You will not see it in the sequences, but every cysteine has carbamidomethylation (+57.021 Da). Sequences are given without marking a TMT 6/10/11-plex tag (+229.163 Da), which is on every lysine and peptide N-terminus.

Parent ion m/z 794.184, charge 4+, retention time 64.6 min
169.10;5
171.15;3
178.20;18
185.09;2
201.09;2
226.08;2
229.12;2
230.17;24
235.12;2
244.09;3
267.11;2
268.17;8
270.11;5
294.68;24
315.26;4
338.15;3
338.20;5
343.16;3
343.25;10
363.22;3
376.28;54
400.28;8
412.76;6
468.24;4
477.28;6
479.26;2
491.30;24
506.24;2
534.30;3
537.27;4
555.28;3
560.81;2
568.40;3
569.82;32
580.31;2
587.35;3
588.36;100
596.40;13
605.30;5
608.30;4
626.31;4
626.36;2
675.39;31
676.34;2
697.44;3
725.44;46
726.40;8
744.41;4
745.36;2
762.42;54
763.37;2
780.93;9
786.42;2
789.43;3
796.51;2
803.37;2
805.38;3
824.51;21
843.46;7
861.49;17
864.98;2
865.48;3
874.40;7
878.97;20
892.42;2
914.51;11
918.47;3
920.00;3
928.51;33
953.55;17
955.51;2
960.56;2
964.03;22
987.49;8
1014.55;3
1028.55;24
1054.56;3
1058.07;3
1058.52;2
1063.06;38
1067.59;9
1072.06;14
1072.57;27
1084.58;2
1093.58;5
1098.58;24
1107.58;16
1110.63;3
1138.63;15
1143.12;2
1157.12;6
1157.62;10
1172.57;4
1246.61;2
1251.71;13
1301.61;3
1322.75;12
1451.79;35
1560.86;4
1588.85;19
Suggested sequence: IGPVEVENALAEHPAVAESAVVSSPDK [very strong]
Modified residues: only the fixed ones
Theoretical neutral mass: 3172.7022 Da
Protein's organism: Mus musculus
Observed mass: 3172.707 Da
Assignments: 588.36 = y3, 762.42 = y5, 376.28 = y1, 725.44 = b5, 1063.06 = b19-H2O++, 1451.79 = b12, 928.51 = b16++, 675.39 = y4, 1072.57 = b19++ M+1, 1028.55 = b18++, 491.30 = y2, 294.68 = y3++, 230.17 = tag ion, 1098.58 = b20-H2O++, 964.03 = b17++, 824.51 = b6, 878.97 = b15++, 1588.85 = b13, 861.49 = y6, 953.55 = b7, 1107.58 = b20++, 1138.63 = b9, 1072.06 = b19++, 1251.71 = b10, 596.40 = b4, 1322.75 = b11, 343.25 = b1, 1157.62 = b21++ M+1, 1067.59 = b8, 268.17 = int(PAV), 400.28 = b2, 843.46 = b14++, 1157.12 = b21++, 169.10 = int(PA), 338.20 = y4++, 315.26 = a1, 744.41 = y5-H2O, 1560.86 = a13, 468.24 = int(PAVAE), 244.09 = int(EN), 568.40 = a4, 920.00 = b16-NH3++, 1110.63 = a9, 343.16 = int(VEN), 697.44 = a5, 338.15 = int(AEH), 555.28 = int(PAVAES), 955.51 = b17-NH3++, 960.56 = y7, 786.42 = b13-NH3++, 229.12 = int(VE), 226.08 = int(EN-H2O), 185.09 = int(SP), 796.51 = a6, 201.09 = int(AE), 267.11 = int(EH), 235.12 = int(HP)

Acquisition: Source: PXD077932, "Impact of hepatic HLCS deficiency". Sample source (organism): Mus musculus. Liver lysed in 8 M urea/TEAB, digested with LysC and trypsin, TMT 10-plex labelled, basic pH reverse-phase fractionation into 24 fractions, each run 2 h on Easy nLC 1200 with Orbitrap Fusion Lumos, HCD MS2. Sample details: run type: fraction series; material: liver; genotype: Hlcs floxed; time: 24 h fasted; tmt mix: eGFP-injected control and iCre-injected Hlcs liver knockout; fraction: 14. The digesting enzyme was trypsin. The mass spectrometer used was Orbitrap Fusion Lumos, with HCD as the fragmentation method.